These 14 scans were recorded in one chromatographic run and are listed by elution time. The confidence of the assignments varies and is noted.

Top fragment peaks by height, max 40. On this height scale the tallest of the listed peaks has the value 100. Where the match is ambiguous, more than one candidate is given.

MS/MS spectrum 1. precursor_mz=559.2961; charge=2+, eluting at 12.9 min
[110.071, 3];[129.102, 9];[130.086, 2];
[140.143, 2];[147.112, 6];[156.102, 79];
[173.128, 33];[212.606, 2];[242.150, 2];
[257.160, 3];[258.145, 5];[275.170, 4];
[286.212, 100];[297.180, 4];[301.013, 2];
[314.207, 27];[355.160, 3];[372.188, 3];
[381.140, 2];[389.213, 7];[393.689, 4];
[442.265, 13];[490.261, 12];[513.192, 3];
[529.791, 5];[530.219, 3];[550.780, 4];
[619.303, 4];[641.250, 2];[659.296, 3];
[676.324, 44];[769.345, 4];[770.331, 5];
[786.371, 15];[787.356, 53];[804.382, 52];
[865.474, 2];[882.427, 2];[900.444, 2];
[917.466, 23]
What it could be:
1. K(+72.02)LQGETNQK (probable, 90%)
Calculated mass: 1116.5775 Da
Error: +0.1 ppm
Explained intensity: 79%
Neutral mass: 1116.578 Da
Order not fixed by the main ion series: none
Peak identities:
286.21  a2
787.36  y7-NH3
804.38  y7
676.32  y6
173.13  a1
314.21  b2
917.47  y8
786.37  y7-H2O
442.27  b3
490.26  y4
129.10  y1-H2O
389.21  y3
147.11  y1
258.15  y2-NH3
550.78  precursor-NH3++
297.18  b2-NH3
619.30  y5
275.17  y2
393.69  y7-H2O++
659.30  y6-NH3
372.19  y3-NH3
257.16  y2-H2O
900.44  y8-NH3
130.09  y1-NH3
242.15  LQ internal

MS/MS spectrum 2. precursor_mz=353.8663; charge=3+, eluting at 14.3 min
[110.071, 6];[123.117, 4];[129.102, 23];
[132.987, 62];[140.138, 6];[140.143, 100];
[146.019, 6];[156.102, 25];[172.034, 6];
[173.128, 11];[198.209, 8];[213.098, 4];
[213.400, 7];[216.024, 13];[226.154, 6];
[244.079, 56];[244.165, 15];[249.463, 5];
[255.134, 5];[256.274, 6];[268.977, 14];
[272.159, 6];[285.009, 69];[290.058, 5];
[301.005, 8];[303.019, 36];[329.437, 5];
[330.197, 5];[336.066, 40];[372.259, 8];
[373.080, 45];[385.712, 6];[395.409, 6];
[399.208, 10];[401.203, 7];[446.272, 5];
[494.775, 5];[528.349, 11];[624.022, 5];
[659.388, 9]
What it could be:
1. AK(+72.02)EMGVKPK (possible, 40%)
2. anything else (possible, 60%)
Neutral mass: 1058.577 Da
Peak identities:
129.10  y1-H2O
244.17  y2
528.35  y5
659.39  y6
372.26  y3
401.20  b3
226.15  y2-H2O
385.71  y7-H2O++
272.16  b2
255.13  b2-NH3
330.20  y6++
494.78  y8++

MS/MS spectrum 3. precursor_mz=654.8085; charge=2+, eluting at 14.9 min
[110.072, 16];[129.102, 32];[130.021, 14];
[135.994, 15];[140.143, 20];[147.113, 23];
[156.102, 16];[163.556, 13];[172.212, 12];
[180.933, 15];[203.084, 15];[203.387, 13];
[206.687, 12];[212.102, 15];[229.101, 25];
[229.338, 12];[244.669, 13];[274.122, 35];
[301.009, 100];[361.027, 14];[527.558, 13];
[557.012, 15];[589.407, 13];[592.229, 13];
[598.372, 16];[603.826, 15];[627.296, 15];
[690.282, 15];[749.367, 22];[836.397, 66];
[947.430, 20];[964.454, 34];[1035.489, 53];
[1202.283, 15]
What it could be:
1. AAMAQSESEGK(+72.02)K (unlikely, 35%)
2. anything else (likely, 65%)
Neutral mass: 1307.602 Da
Peak identities:
836.40  y7
1035.49  y9
274.12  b3
964.45  y8
129.10  y1-H2O
147.11  y1
749.37  y6
947.43  y8-NH3

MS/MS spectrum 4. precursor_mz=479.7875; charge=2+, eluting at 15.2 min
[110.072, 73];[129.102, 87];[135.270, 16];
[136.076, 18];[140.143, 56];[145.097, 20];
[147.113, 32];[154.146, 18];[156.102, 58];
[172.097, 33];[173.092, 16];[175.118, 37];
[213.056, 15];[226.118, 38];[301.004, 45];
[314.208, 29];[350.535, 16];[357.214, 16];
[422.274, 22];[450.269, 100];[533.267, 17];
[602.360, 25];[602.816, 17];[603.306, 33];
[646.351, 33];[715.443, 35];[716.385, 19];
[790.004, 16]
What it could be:
1. DKLQK(+72.02)VR (likely, 70%)
2. anything else (unlikely, 30%)
Neutral mass: 957.560 Da
Peak identities:
226.12  b2-H2O
175.12  y1
715.44  y5
602.36  y4
422.27  y6++
357.21  b3

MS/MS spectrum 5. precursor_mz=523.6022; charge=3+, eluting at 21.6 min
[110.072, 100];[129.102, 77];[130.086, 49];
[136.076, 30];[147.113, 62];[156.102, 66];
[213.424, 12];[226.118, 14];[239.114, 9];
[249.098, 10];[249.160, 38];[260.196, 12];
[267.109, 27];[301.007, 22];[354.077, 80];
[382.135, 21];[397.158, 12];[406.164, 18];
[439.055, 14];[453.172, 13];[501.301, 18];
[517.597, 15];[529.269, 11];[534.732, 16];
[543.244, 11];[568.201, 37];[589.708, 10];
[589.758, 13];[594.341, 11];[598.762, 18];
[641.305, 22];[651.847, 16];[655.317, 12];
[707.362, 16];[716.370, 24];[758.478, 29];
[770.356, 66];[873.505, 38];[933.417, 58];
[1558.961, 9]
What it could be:
1. HEDADKDGK(+72.02)QLLK (probable, 85%)
2. anything else (unlikely, 15%)
Calculated mass: 1567.7842 Da
Error: +0.4 ppm
Explained intensity: 58%
Neutral mass: 1567.785 Da
Order not fixed by the main ion series: G8-K9
Peak identities:
110.07  immonium H
129.10  y1-H2O
147.11  y1
130.09  y1-NH3
873.51  y7
568.20  b5
758.48  y6
267.11  b2
716.37  y12++
382.14  b3
406.16  b7++
598.76  b10++
501.30  y8++
707.36  y12-H2O++
534.73  b9++
651.85  y11++
517.60  precursor-H2O+++
589.76  b10-H2O++
453.17  b4
397.16  b7-H2O++
260.20  y2
594.34  y10++
249.10  b2-H2O
239.11  a2

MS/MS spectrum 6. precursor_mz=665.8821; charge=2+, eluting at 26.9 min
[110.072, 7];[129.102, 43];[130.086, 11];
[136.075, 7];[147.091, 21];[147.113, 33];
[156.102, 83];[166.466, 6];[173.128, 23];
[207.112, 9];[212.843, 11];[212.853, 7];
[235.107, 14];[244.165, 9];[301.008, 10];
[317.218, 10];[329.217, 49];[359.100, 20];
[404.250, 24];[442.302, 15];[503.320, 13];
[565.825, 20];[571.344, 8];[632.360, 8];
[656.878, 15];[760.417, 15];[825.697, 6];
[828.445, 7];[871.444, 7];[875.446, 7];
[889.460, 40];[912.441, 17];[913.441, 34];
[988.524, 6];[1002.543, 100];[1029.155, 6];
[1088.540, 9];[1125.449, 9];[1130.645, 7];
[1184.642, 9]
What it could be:
1. K(+72.02)KLEQEVSGLK (probable, 90%)
Calculated mass: 1329.7504 Da
Error: -0.6 ppm
Explained intensity: 60%
Neutral mass: 1329.750 Da
Order not fixed by the main ion series: G9-L10
Peak identities:
1002.54  y9
329.22  b2
129.10  y1-H2O
889.46  y8
147.11  y1
404.25  y4
173.13  a1
565.83  y10++
442.30  b3
656.88  precursor-H2O++
760.42  y7
503.32  y5
130.09  y1-NH3
317.22  y3
1184.64  b10
632.36  y6
571.34  b4
871.44  y8-H2O
1130.65  y10
828.45  b6

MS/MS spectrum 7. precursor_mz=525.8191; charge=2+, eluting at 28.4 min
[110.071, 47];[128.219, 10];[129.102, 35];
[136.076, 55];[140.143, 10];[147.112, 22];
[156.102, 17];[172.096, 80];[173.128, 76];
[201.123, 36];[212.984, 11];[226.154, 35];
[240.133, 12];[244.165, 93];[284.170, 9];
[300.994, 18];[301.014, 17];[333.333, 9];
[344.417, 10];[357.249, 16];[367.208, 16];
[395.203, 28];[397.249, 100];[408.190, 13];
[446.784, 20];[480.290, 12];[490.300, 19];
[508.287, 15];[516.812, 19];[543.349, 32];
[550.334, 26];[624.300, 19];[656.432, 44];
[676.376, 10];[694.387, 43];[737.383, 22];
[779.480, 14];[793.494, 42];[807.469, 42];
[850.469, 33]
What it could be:
1. ASVHIK(+58.01)LPK (likely, 75%)
2. anything else (unlikely, 25%)
Neutral mass: 1049.624 Da
Peak identities:
397.25  y6++
244.17  y2
110.07  immonium H
656.43  y5
694.39  b6
807.47  b7
793.49  y6
129.10  y1-H2O
226.15  y2-H2O
543.35  y4
395.20  b4
550.33  HIK(+58.01)L internal
147.11  y1
446.78  y7++
490.30  y8++
516.81  precursor-H2O++
357.25  y3
367.21  a4
508.29  b5
779.48  a7
240.13  b3-H2O
480.29  a5
676.38  b6-H2O

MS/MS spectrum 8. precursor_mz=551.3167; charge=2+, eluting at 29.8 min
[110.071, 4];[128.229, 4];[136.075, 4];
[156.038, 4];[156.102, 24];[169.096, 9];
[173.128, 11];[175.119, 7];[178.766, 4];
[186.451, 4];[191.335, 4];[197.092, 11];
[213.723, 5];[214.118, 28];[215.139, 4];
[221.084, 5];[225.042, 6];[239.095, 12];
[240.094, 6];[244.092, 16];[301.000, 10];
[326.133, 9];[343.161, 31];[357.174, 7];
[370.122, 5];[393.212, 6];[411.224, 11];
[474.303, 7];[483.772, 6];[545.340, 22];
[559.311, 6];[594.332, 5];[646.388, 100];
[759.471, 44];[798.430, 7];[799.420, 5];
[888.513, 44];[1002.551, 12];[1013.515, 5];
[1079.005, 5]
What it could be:
1. VNEITAK(+72.02)VR (probable, 90%)
Calculated mass: 1100.6190 Da
Error: -0.1 ppm
Explained intensity: 66%
Neutral mass: 1100.619 Da
Order not fixed by the main ion series: K7-V8
Peak identities:
646.39  y5
888.51  y7
759.47  y6
343.16  b3
214.12  b2
545.34  y4
244.09  NE internal
1002.55  y8
197.09  b2-NH3
326.13  b3-NH3
474.30  y3
175.12  y1
357.17  NEI internal
215.14  IT internal

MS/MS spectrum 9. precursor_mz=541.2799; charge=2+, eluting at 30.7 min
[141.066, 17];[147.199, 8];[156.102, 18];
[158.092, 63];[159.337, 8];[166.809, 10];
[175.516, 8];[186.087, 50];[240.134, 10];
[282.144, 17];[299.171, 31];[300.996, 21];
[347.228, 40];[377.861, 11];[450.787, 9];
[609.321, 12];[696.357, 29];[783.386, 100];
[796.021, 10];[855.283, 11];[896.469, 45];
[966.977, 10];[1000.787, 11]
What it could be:
1. NAISSFDK(+72.02)K (possible, 55%)
2. NAISSFDKK(+72.02) (unlikely, 30%)
Neutral mass: 1080.545 Da
Peak identities under the best match:
783.39  y6
158.09  a2
186.09  b2
896.47  y7
347.23  y2
299.17  b3
696.36  y5
282.14  b3-NH3
609.32  y4

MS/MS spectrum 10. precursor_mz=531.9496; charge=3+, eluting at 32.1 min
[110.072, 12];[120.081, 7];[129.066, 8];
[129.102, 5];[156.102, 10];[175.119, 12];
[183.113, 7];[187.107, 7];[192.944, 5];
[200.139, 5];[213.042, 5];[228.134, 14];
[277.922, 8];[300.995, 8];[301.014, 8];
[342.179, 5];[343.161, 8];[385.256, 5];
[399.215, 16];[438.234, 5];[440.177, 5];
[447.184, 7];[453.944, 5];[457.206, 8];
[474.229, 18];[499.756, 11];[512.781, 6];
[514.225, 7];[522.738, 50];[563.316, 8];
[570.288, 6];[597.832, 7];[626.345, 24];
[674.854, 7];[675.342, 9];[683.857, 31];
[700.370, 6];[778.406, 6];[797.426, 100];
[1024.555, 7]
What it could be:
1. GAVDGGLNIPHSTK(+72.02)R (likely, 80%)
2. anything else (unlikely, 20%)
Neutral mass: 1592.827 Da
Peak identities:
797.43  b9
683.86  y12++
626.35  y11++
399.22  y6++
228.13  b3
110.07  immonium H
175.12  y1
675.34  y12-NH3++
563.32  y4
457.21  b6
343.16  b4
129.07  b2
1024.56  y8
674.85  y12-H2O++
597.83  y10++
570.29  b7
512.78  y8++
700.37  y5
200.14  a3
342.18  y5-NH3++

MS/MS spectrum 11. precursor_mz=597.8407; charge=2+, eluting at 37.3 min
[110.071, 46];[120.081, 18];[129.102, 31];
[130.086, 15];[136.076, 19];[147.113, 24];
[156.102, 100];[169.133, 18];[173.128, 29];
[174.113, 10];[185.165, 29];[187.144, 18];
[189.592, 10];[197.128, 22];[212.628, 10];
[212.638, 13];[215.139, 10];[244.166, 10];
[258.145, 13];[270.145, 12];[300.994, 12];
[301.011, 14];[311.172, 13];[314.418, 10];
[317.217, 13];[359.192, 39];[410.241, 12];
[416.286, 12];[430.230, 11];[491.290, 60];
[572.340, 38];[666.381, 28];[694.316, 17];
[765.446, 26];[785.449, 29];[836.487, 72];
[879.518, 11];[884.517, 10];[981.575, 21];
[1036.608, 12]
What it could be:
1. TGK(+72.02)AVSYVGLK (probable, 90%)
Calculated mass: 1193.6656 Da
Error: +1.1 ppm
Explained intensity: 34%
Neutral mass: 1193.667 Da
Order not fixed by the main ion series: T1-G2, S6-Y7, G9-L10
Peak identities:
836.49  y8
359.19  b3
129.10  y1-H2O
666.38  y6
765.45  y7
147.11  y1
136.08  immonium Y
130.09  y1-NH3
317.22  y3
258.15  AVS internal
1036.61  y9
416.29  y4
430.23  b4

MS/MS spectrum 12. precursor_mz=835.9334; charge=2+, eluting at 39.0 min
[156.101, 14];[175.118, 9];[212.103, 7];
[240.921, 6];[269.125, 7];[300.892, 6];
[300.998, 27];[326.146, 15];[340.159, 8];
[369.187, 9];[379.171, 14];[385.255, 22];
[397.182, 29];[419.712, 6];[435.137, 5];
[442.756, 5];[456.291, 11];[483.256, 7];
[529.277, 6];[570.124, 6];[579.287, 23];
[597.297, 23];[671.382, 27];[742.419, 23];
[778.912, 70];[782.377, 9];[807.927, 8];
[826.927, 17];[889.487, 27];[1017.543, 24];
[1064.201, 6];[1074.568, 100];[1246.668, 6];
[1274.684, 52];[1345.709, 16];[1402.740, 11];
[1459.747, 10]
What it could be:
1. GGPGGAK(+72.02)GGAFAGASAPIR (probable, 90%)
Calculated mass: 1669.8536 Da
Error: -0.8 ppm
Explained intensity: 83%
Neutral mass: 1669.852 Da
Order not fixed by the main ion series: G9-A10, G13-S15, P17-I18
Peak identities:
1074.57  y12
778.91  y17++
1274.68  y13
397.18  b6
889.49  y9
671.38  y7
1017.54  y11
742.42  y8
597.30  b7
579.29  b7-H2O
385.26  y3
826.93  precursor-H2O++
1345.71  y14
326.15  b5
379.17  b6-H2O
456.29  y4
1402.74  y15
369.19  a6
175.12  y1
782.38  b10
212.10  b3
483.26  PGGAK(+72.02) internal
269.13  b4
529.28  y12-NH3++

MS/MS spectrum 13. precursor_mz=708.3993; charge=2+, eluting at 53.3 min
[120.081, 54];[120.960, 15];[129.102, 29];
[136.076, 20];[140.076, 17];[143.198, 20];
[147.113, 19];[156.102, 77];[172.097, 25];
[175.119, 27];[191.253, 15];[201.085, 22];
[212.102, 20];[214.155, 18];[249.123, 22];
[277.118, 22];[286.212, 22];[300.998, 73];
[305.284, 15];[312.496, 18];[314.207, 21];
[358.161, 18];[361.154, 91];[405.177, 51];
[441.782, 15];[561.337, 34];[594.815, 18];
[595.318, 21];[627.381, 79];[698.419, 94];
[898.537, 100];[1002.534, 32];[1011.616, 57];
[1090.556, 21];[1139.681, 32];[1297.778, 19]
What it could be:
1. FEQIK(+72.02)APLLER (probable, 90%)
Calculated mass: 1414.7820 Da
Error: +1.4 ppm
Explained intensity: 49%
Neutral mass: 1414.784 Da
Order not fixed by the main ion series: F1-E2, P7-E10
Peak identities:
898.54  y7
698.42  y6
627.38  y5
1011.62  y8
120.08  immonium F
405.18  b3
561.34  y9-H2O++
1139.68  y9
175.12  y1
286.21  IK(+72.02)-CO internal
277.12  b2
249.12  a2
314.21  IK(+72.02) internal

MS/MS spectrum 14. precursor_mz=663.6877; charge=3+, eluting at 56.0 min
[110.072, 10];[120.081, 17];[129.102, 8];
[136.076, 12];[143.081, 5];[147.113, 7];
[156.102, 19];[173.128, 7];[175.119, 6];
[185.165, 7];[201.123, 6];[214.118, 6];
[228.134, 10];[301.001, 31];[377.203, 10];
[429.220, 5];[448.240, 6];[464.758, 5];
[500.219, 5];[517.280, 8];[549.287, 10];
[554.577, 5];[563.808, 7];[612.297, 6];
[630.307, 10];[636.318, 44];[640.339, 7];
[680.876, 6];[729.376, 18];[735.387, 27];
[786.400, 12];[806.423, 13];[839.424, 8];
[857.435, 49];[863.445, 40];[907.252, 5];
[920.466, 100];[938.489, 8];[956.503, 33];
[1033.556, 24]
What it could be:
1. AAASEK(+72.02)VGAVIGGAVSTATEK (probable, 85%)
2. anything else (unlikely, 15%)
Calculated mass: 1988.0426 Da
Error: -0.7 ppm
Explained intensity: 76%
Neutral mass: 1988.041 Da
Order not fixed by the main ion series: S4-K6, T19-E20
Peak identities:
920.47  y10
857.44  b9
636.32  y6
863.45  y9
956.50  b10
735.39  y7
1033.56  y11
729.38  b7
806.42  y8
786.40  b8
549.29  y5
377.20  y3
228.13  VGA internal
630.31  b6
938.49  b10-H2O
517.28  y11++
839.42  b9-H2O
129.10  y1-H2O
563.81  b12++
147.11  y1
612.30  b6-H2O
448.24  y4
214.12  b3
429.22  b9++
143.08  b2

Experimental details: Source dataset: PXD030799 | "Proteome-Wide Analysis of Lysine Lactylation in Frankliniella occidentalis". Species of origin: Frankliniella sp. BIOUG14947-G11. Survey of lysine lactylation across the proteome of the western flower thrips, a vector of plant viruses. Whole thrips proteins were digested and lactylated peptides were enriched with an anti-lactyllysine antibody; there are no experimental groups. Digestion: trypsin. The measurements used Q Exactive HF as the mass spectrometer and HCD for fragmentation.